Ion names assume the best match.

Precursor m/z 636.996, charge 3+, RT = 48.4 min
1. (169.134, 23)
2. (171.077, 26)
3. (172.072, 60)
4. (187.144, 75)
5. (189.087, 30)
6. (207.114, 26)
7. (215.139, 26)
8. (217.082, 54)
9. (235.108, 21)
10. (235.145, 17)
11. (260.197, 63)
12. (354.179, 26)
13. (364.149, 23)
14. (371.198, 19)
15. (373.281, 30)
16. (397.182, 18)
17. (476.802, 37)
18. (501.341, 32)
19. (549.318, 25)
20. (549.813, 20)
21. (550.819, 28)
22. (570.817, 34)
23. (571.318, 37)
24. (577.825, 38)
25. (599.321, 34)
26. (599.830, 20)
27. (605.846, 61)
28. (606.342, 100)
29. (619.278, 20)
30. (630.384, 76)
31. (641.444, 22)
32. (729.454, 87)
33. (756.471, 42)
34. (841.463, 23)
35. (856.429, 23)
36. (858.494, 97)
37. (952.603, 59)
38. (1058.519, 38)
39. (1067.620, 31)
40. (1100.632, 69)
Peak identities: 641.444 y6, 756.471 y7 +D, 476.802 y9^2 +PV, 1067.620 y10 +D, 217.082 b2 +TD, 189.087 a2
First choice: TDSFEYVDPVDGTVTK[Label:2H(4)]K[Label:2H(4)] - probable
Modifications: a SILAC label on K16 and a SILAC label on K17; Chemical formula: C84H121[2H]8N19O31; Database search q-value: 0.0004; Organism: Homo sapiens; Precursor neutral mass: 1907.966 Da

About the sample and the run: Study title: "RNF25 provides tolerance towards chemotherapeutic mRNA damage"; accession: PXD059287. The sample under study is from Homo sapiens. Conditions of this sample: strain: HAP1; material: cells; dose: 5 µM; time: 4 hours; extract: diGly (ubiquitin remnant) peptide enrichment. Cleavage enzyme: trypsin. Spectra from Q Exactive Plus, fragmentation method HCD.